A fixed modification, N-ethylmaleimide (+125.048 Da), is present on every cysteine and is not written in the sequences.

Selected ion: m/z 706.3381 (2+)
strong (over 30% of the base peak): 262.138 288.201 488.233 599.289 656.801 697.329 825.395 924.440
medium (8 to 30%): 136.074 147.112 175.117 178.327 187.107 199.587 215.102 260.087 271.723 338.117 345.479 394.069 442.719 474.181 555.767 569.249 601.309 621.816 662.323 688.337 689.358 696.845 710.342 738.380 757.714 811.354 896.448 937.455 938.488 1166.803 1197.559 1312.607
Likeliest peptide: VDSGDLSHLPEDK, 99%
Mass error: -0.7 ppm | Explained intensity: 61% | Observed mass: 1410.662 Da | Residues whose order the peaks leave open: G4-D5, P10-E11
Interpreted peaks:
y4 488.233
y11²⁺ 599.289
y12²⁺ 656.801
parent-H2O²⁺ 697.329
b9 924.440
y7 825.395
y2 262.138
y5 601.309
y11 1197.559
y1 147.112
b8 811.354
y12 1312.607
a9 896.448
y8 938.488
y10²⁺ 555.767
y6 738.380
internal DSG 260.087
b5 474.181
a2 187.107
b2 215.102
b6-H2O 569.249

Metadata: Species listed for the study: Yarrowia lipolytica and Rhodotorula toruloides. The proteins had been digested by trypsin. Fragmentation was done with HCD.